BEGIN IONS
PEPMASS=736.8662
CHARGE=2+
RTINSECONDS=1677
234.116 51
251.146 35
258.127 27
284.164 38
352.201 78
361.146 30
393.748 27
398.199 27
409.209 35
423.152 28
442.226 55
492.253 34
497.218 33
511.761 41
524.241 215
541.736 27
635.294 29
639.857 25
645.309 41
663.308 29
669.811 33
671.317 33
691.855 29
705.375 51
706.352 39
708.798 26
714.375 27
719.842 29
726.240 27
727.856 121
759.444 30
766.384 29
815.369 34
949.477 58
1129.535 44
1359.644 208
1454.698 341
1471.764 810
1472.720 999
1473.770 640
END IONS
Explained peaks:
949.48,y8
1359.64,y12
251.15,b2 +LH
352.20,b3 +T
409.21,b4 +G
524.24,b5 +D
671.32,y12-18^2
727.86,parent-18^2
1472.72,parent
Hits:
#1 LHTGDPC[+57.0215]IYGAIR: 90%
Elemental formula: C64H101N19O19S
Precursor mass error: -4.3 ppm
Share of listed intensity explained: 40%
Bond coverage: 5 of 12
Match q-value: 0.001

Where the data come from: Digestion: trypsin.